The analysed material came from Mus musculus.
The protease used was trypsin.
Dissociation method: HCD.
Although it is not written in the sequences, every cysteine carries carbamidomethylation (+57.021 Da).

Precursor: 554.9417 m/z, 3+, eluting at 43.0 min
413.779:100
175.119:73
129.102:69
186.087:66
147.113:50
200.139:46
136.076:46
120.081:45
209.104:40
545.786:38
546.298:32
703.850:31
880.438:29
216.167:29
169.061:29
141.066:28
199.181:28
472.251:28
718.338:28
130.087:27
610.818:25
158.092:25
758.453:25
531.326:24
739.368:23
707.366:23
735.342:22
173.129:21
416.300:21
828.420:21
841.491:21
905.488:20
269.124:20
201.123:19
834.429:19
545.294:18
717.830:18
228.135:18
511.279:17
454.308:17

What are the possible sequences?
ANAGEESVM[Oxidation]NLDKLR
How sure: near certain
Also possible: nothing close

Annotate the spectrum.
175.119 y1, 416.300 y3, 531.326 y4, 758.453 y6, 905.488 y7, 546.298 y9++, 610.818 y10++, 703.850 y12++, 739.368 y13++, 186.087 b2, 200.139 y3-NH3++, 841.491 y7-CH4SO, 707.366 y13-CH4SO++, 169.061 b2-NH3, 158.092 a2